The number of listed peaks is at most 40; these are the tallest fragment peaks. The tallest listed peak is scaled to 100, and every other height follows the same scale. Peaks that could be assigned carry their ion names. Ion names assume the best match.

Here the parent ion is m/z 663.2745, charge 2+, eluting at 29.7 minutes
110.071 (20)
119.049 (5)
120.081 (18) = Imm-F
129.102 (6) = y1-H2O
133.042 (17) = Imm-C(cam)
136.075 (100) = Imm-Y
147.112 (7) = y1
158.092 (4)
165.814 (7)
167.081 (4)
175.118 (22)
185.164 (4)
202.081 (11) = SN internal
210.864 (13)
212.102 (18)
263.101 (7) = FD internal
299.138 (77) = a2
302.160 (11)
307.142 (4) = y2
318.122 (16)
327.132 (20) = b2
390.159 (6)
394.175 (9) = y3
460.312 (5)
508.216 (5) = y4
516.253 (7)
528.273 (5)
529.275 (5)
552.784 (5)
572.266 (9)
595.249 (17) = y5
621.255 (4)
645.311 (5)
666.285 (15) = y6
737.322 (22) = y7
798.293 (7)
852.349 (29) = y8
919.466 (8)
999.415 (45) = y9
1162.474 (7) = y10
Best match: YYFDAASNSC(+57.02)K
ID confidence: 99%
Modifications: carbamidomethylation on C10
Formula: C58H80N14O20S
Mass error: -3.7 ppm
Explained intensity: 69%
Cleavages seen: 10 of 10
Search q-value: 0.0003
From protein: Neurogenic locus notch homolog protein 1-like isoform X1 (LOC116305499, A0A6P8IW82)
Order taken from the database: none

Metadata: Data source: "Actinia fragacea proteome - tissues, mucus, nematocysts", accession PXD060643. Source organism: Actinia fragacea. The proteins underwent trypsin digestion. Tandem mass spectra were obtained on Q Exactive HF by means of HCD fragmentation.